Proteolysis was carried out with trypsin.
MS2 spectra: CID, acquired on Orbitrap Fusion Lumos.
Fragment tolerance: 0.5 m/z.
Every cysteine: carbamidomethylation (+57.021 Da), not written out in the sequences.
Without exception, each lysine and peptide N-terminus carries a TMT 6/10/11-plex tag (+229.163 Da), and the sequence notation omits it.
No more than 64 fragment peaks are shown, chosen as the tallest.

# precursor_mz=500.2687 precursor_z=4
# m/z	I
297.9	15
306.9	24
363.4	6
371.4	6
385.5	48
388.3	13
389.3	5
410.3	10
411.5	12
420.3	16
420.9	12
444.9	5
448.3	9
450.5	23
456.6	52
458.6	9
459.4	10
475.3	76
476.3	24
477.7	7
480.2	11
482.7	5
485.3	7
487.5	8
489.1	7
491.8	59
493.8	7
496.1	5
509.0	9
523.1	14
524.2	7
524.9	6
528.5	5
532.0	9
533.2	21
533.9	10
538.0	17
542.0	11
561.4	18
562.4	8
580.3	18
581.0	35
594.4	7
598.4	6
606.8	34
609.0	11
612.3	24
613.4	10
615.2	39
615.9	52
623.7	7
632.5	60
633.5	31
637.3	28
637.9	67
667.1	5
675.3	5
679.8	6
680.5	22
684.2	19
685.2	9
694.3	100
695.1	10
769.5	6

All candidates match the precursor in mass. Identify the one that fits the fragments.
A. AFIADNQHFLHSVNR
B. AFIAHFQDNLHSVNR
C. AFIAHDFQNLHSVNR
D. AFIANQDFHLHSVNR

B = AFIAHFQDNLHSVNR.

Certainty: 99%
Matched peaks: y5(2+) at 306.9, y6(2+) at 363.4, b5(2+) at 385.5, y3 at 388.3, y3 iso1 at 389.3, y7(2+) or a2 at 420.3, b2 at 448.3, y11(3+) at 456.6, y4 at 475.3, y4 iso1 at 476.3, y8(2+) at 477.7, b7(2+) at 523.1, y9(2+) at 542.0, b3 at 561.4, b3 iso1 at 562.4, b8(2+) at 580.3, y5-H2O at 594.4, y5 at 612.3, y5 iso1 at 613.4, y10(2+) at 615.2, b4 at 632.5, b4 iso1 at 633.5, b9(2+) at 637.3, y11(2+) at 684.2, b10(2+) at 694.3, b5 at 769.5